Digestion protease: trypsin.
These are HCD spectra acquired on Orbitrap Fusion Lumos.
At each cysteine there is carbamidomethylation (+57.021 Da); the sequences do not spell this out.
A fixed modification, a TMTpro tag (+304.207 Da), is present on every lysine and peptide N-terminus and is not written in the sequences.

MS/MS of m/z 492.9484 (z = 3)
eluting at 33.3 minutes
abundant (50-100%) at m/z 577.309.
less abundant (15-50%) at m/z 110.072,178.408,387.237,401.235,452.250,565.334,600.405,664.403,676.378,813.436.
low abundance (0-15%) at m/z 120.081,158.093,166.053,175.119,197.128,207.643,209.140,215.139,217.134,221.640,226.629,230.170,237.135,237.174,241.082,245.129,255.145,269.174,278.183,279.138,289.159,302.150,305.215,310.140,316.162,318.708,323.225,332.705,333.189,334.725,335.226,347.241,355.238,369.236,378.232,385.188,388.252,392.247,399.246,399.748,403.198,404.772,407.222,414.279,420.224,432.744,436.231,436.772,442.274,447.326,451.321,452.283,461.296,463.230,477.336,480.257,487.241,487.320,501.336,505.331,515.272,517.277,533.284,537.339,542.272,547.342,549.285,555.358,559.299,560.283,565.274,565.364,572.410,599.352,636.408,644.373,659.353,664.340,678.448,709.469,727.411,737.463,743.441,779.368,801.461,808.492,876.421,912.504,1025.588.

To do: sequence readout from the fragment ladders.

Taking the precursor at m/z 492.9484 with its charge of 3+, we get a neutral mass of 1475.823 Da.

y ions read from the C-terminal end; the starting point is water plus a proton (19.018):
y1 175.119: +156.101 = R
y3 333.189: +158.070 = possibly A + S, or G + T (order not shown)
y4 480.257: +147.068 = F
y5 577.309: +97.052 = P
y6 676.378: +99.069 = V
y7 813.436: +137.058 = H
y8 912.504: +99.068 = V
y9 1025.588: +113.084 = L/I
Beyond the last y ion, up to the whole peptide (MH+): 451.24 = M(+15.99) with the terminal +304.21

Series: b; read from: N-terminus; start: a proton (1.007):
b1 452.250: +451.243 = M(+15.99) with the terminal +304.21
b2 565.334: +113.084 = L/I
b3 664.403: +99.069 = V
b4 801.461: +137.058 = H

Reading, N- to C-terminus: M[Oxidation]LVHVPF(158.070 Da)R (unresolved stretches are given as masses). Mass does not tell L from I, so L stands for either.

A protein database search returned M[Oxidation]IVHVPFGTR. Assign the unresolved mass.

GT weighs 158.069, for the gap of 158.070.
Peptide mass: 1475.824 Da (calculated).

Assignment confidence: firm
Labelled peaks:
  110.07 Imm-H
  120.08 Imm-F
  158.09 y1-NH3
  175.12 y1
  197.13 int. VP
  209.14 int. VH-CO
  217.13 int. PF-CO
  237.14 int. VH
  245.13 int. PF
  289.16 y5^2
  302.15 int. PFG
  305.22 whole tag
  316.16 y3-NH3
  333.19 y3
  401.24 b4^2
  403.20 int. PFGT
  407.22 y7^2
  452.25 b1
  463.23 y4-NH3
  480.26 y4
  501.34 b2-CH4SO
  537.34 a2
  559.30 y5-H2O
  560.28 y5-NH3
  565.33 b2
  577.31 y5
  600.41 b3-CH4SO
  636.41 a3
  659.35 y6-NH3
  664.40 b3
  676.38 y6
  737.46 b4-CH4SO
  801.46 b4
  813.44 y7
  912.50 y8
  1025.59 y9